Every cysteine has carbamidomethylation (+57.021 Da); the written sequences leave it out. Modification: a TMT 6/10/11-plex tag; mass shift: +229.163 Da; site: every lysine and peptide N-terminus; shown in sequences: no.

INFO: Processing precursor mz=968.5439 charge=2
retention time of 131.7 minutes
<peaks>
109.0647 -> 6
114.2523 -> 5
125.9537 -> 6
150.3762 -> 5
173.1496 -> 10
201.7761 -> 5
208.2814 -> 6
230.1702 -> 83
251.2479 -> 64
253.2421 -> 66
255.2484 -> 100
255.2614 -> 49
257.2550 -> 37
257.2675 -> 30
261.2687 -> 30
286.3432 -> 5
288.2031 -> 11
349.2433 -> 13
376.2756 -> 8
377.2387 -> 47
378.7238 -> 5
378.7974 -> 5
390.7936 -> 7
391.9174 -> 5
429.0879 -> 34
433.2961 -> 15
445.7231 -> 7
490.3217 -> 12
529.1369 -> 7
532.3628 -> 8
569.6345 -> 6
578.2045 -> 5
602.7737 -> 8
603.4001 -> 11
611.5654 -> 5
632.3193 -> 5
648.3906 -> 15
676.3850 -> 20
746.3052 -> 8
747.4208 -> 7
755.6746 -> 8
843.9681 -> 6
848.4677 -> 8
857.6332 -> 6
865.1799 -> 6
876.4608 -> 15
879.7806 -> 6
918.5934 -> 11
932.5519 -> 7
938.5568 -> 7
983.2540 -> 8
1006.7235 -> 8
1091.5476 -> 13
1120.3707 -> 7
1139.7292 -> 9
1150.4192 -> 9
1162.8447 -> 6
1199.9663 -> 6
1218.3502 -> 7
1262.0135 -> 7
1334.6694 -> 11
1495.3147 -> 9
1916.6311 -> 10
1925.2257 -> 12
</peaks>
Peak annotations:
* 230.1702 = cleaved tag
* 349.2433 = a1
* 376.2756 = y1
* 377.2387 = b1
* 433.2961 = y2
* 490.3217 = b2
* 532.3628 = y3
* 603.4001 = y4
* 648.3906 = a4
* 676.3850 = b4
* 747.4208 = b5
* 848.4677 = a6
* 876.4608 = b6
* 932.5519 = y7
* 1091.5476 = b9
Best match: FIGEAEAGSIEAVGK
Confidence: confident, 99%
Elemental formula: C81[13C]8H144N18[15N]2O27; Calculated monoisotopic mass: 1935.0719 Da; Precursor mass error: +0.7 ppm; Intensity explained: 29%; Bond coverage: 11 of 14; Measured neutral mass: 1935.073 Da; Order not fixed by the main ion series: G3-E4, A7-G8, I10-E11

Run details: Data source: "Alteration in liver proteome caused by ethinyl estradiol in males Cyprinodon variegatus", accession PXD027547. Material from Cyprinodon variegatus was analysed. The sample: run type: fraction series; material: liver; sex: male; TMT mix: 5 ethinyl estradiol 100 ng/L pools and 5 solvent control (DMSO) pools; time: 7 days exposure. Enzymatic digestion was performed using trypsin. The measurements were made on LTQ Orbitrap Elite.